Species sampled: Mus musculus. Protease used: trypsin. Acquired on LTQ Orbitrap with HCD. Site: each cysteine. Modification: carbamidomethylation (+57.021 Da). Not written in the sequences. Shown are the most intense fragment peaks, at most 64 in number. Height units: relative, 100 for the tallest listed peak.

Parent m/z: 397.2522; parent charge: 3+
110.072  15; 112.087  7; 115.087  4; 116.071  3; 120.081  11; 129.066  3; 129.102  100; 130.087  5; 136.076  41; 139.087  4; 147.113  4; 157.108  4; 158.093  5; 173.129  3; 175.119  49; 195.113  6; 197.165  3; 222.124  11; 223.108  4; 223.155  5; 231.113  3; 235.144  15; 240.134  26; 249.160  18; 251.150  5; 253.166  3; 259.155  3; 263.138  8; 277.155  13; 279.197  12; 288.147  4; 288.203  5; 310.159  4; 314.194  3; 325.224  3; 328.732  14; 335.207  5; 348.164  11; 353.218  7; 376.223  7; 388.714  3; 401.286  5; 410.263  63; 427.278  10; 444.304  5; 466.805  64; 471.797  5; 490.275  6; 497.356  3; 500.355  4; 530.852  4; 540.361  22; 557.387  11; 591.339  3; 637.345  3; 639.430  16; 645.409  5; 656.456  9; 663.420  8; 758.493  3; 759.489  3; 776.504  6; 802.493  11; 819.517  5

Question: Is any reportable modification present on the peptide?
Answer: No reportable modification.

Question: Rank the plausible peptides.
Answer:
#1 EKIYVLLRR 99%

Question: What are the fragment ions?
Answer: y1+ (175.119), y3+ (444.304), y4+ (557.387), y4++ (279.197), y5+ (656.456), y5++ (328.732), y6+ (819.517), y6++ (410.263), y7++ (466.805), y8++ (530.852), y1-H2O+ (157.108), y1-NH3+ (158.093), y2-NH3+ (314.194), y3-NH3+ (427.278), y4-NH3+ (540.361), y5-NH3+ (639.430), y6-NH3+ (802.493), b2-H2O+ (240.134), b3-H2O+ (353.218), int YV-CO (235.144), int IY-CO (249.160), int YV (263.138), int IY (277.155), int IYV (376.223), R-NH3 immonium (112.087), Y immonium (136.076)

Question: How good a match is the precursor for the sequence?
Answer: Expected m/z 397.2520; deviation +0.4 ppm.

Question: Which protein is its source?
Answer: Enhancer of rudimentary homolog (Erh, P84089), residues 89 to 97.

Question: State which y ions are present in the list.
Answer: y1, y3, y4, y5, y6, y7 and y8.

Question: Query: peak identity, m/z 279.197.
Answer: That's y4++ at m/z 279.197, in other words the last 4 residues (LLRR), charge 2+.